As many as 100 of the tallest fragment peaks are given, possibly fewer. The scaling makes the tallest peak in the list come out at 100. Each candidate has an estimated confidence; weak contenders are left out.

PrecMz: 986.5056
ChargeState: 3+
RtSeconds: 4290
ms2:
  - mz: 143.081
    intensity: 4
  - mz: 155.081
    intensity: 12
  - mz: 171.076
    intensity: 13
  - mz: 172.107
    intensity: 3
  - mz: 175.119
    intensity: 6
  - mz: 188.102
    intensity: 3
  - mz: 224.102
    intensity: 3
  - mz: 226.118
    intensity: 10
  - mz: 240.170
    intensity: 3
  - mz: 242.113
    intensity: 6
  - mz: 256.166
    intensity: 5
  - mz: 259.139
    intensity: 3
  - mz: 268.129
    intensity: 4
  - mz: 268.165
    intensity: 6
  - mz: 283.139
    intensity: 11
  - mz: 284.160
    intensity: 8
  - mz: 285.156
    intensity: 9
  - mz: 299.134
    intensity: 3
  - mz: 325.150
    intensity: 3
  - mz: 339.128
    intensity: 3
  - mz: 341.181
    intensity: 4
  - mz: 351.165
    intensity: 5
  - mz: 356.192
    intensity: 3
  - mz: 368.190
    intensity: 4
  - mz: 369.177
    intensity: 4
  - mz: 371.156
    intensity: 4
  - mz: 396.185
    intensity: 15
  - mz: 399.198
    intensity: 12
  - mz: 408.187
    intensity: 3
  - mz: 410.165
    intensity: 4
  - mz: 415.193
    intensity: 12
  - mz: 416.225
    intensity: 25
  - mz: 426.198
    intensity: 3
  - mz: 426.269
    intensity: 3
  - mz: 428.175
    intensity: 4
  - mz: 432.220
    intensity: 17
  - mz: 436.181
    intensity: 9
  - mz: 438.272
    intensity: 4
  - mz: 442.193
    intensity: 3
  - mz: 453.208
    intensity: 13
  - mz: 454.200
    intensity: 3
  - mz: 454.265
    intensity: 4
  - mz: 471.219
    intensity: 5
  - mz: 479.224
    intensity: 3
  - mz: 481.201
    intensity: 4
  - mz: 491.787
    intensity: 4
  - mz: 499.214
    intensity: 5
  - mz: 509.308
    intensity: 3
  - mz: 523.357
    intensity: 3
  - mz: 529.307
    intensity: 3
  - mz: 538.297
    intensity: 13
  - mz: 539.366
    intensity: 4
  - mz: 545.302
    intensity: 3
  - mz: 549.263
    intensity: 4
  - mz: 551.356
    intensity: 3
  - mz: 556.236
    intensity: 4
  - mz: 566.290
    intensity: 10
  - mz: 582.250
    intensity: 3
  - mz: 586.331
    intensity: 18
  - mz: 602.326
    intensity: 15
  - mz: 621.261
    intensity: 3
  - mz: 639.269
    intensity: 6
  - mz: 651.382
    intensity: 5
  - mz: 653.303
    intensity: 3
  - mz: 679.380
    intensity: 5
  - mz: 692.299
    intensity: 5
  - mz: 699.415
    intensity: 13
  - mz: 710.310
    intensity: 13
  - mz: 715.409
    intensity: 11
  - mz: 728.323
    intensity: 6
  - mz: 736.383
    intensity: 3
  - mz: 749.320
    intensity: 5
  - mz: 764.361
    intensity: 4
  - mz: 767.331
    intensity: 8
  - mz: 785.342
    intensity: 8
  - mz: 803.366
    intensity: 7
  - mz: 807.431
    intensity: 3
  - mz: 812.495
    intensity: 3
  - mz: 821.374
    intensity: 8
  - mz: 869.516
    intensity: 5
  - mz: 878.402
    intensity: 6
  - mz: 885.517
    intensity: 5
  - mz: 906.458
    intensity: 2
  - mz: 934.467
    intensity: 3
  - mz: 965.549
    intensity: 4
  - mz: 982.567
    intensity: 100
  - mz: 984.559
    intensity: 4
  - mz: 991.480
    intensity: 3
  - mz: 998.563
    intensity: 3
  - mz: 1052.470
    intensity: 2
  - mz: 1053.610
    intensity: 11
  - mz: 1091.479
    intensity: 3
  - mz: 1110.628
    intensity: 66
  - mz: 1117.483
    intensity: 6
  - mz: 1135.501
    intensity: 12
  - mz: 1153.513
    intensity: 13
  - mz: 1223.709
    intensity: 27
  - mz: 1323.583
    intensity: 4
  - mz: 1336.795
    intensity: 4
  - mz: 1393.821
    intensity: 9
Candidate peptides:
1. GPSGEAGTAGPP(ox)GTP(ox)GP(ox)QGLLGAP(ox)GILGLPGSR [65%]
2. GPSGEAGTAGPP(ox)GTP(ox)GP(ox)QGLLGAPGILGLP(ox)GSR [5%]
The fragments leave the site open.
Explained peaks (first sequence):
y(10) 982.567
y(12) 1110.628
y(13) 1223.709
y(4) 416.225
y(6) 586.331
y(7) 699.415
internal-P(ox)G 171.076
b(14) 1153.513
b(9)-H2O 710.310
y(4)-NH3 399.198
b(2) 155.081
b(14)-H2O 1135.501
y(11) 1053.610
internal-AGP 226.118
y(15) 1393.821
y(6)-NH3²⁺ 285.156
b(10) 785.342
b(10)-H2O 767.331
internal-P(ox)GI 284.160
b(8)-H2O 639.269
b(9) 728.323
internal-GLP 268.165
y(1) 175.119
b(3) 242.113
b(6) 499.214
a(6) 471.219
y(9) 869.516
internal-GPP(ox) 268.129
b(7) 556.236
b(6)-H2O 481.201
b(16) 1323.583
y(10)-NH3 965.549
y(10)²⁺ 491.787
y(14) 1336.795
b(5) 428.175
internal-P(ox)G-CO 143.081
internal-PSGE 371.156
b(5)-H2O 410.165
internal-P(ox)GILG 454.265
internal-PP(ox)GT 369.177
internal-GPP(ox)G 325.150
b(4) 299.134
b(3)-H2O 224.102
y(8) 812.495
internal-PSGEA 442.193
y(5) 529.307
b(13) 1052.470

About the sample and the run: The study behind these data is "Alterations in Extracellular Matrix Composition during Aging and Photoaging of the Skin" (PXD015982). This sample is of Homo sapiens origin. Conditions of this sample: material: skin, inner arm (sun-protected); extract: insoluble ECM fraction (CNBr digest). The protease used was trypsin. Which instrument? LTQ Orbitrap Velos.